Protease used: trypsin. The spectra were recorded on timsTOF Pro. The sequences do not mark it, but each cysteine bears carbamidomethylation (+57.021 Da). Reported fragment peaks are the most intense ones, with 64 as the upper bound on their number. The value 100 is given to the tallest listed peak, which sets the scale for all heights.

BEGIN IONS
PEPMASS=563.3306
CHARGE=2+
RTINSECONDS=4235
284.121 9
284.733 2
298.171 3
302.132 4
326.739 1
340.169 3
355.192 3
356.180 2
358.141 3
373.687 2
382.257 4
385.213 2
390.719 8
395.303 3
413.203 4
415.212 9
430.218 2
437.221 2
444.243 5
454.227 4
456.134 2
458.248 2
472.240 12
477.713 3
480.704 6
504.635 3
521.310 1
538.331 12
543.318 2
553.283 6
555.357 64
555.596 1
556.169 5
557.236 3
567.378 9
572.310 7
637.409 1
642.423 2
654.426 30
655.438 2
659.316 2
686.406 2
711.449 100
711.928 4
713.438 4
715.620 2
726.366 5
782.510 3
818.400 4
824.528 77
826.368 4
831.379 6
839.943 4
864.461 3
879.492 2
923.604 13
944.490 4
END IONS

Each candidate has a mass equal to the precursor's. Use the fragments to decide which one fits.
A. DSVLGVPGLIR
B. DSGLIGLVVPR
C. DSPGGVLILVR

Answer: A (DSVLGVPGLIR).

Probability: 99%
Identified fragments: b3-H2O (284.121); b3 (302.132); b4 (415.212); a5 (444.243); b5-H2O (454.227); b5 (472.240); y5-NH3 (538.331); y5 (555.357); y6-NH3 (637.409); y6 (654.426); y7 (711.449); y8 (824.528); y9 (923.604)